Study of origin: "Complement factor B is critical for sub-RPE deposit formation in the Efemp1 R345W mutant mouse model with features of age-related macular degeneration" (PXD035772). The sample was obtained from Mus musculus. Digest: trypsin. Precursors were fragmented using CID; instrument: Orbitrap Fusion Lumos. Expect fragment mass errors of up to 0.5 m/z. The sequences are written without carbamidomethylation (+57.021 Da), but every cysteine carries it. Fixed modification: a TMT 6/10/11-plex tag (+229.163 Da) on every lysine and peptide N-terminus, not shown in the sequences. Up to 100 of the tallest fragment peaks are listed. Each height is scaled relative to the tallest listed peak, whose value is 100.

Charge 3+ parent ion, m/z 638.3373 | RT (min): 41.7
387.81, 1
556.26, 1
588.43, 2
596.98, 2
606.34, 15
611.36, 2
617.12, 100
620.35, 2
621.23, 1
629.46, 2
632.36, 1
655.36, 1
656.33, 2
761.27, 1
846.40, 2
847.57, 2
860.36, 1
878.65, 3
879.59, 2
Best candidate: AQYEAM[+15.9949]AEQNRK, 60% or anything else, 40%
Ions assigned: y(3)-NH3 629.46